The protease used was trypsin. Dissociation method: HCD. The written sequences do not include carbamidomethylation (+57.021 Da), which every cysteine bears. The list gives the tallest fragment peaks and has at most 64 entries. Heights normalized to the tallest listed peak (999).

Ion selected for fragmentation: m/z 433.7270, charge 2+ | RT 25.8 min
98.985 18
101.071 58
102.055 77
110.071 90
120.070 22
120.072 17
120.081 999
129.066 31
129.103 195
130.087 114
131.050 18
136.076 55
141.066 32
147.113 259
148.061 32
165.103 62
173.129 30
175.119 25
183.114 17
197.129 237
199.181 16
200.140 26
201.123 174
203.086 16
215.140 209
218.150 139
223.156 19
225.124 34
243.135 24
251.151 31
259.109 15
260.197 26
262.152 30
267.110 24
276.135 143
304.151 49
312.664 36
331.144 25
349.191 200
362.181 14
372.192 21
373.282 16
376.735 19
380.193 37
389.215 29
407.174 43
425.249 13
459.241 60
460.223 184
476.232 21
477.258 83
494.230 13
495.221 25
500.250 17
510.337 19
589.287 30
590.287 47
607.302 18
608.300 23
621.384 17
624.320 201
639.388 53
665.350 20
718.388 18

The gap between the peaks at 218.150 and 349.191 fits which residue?
That is a gap of 131.041, so it matches methionine (M) (residue mass 131.040).

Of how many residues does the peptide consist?
7 residues.

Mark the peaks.
147.113 = y1+; 218.150 = y2+; 349.191 = y3+; 624.320 = y5+; 312.664 = y5++; 243.135 = b2+; 129.103 = y1-H2O+; 130.087 = y1-NH3+; 200.140 = y2-H2O+; 201.123 = y2-NH3+; 459.241 = y4-H2O+; 460.223 = y4-NH3+; 304.151 = y5-NH3++; 225.124 = b2-H2O+; 372.192 = b3-H2O+; 500.250 = b4-H2O+; 102.055 = a1+; 215.140 = a2+; 203.086 = int(MA); 276.135 = int(FQ); 331.144 = int(QMA); 407.174 = int(FQM); 101.071 = Q immonium; 120.081 = F immonium

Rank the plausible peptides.
1) ELFQMAK	0.99

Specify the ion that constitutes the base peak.
Identity of m/z 120.081: F immonium - the immonium ion of phenylalanine.